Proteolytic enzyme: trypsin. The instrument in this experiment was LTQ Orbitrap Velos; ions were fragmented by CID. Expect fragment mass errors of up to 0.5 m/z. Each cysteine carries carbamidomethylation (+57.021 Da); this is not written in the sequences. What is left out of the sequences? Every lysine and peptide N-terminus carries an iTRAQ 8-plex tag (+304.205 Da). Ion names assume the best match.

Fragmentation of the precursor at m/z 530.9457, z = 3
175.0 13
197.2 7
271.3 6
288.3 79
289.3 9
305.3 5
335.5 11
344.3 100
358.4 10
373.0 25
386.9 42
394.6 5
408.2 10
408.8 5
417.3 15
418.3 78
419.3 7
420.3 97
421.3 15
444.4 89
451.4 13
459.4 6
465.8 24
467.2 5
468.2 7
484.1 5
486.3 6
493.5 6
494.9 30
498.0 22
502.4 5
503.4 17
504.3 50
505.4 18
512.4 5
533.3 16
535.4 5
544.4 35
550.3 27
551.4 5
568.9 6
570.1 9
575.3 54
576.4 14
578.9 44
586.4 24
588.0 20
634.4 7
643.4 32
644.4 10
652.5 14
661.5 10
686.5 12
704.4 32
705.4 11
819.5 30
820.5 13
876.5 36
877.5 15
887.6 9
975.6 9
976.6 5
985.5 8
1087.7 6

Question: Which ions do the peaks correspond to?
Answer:
y1: 175.0
y7²⁺: 358.4
y8²⁺ or y13³⁺: 386.9
y9²⁺: 444.4
y3: 459.4
b5-H2O: 686.5
b5: 704.4
b5 M+1: 705.4
b6: 819.5
b6 M+1: 820.5
b7: 876.5
b7 M+1: 877.5
y9: 887.6

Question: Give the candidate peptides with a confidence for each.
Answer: EAAAGDGAGAGRQR
Conf.: 99%

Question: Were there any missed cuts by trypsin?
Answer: n = 1; after R12.

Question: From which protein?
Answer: Rho-associated protein kinase 2 (Rock2, Q62868, Rattus norvegicus), residues 15 to 28.

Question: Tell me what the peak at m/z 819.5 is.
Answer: m/z 819.5, ion b6, the first 6 residues (EAAAGD), charge 1+.

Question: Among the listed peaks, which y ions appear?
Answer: y1, y3, y7 and y9.